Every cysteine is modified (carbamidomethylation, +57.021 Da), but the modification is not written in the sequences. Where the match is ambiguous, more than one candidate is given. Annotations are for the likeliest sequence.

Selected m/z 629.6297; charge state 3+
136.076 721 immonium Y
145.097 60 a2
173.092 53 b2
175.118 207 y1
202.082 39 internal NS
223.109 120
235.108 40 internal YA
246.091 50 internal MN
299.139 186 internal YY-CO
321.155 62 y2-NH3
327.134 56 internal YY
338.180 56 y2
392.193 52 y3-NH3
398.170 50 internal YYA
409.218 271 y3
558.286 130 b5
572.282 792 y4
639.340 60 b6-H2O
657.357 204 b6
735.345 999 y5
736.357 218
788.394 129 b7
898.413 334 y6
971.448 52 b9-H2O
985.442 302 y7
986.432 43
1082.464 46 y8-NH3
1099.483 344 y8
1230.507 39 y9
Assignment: TAKEQVMNSYYYAYR
How sure: confident, 99%
Modified residues: none; Formula: C85H123N21O26S; Precursor error: +0.2 ppm; Matched intensity: 93%; Backbone bonds with an ion: 11 of 14; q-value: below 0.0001; Protein match: Large ribosomal subunit protein bL20 (rplT, Q8DV20); Position in protein: 34-48; Precursor neutral mass: 1885.867 Da

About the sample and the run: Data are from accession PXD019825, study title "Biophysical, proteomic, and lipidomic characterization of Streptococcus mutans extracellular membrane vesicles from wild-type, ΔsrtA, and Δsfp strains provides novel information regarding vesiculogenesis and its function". Organism(s): Streptococcus mutans serotype C. Sample conditions: material: cytoplasmic membrane; medium: Terleckyj defined medium; genotype: sfp deletion. The digest was prepared with trypsin. The mass spectrometer was Q Exactive HF.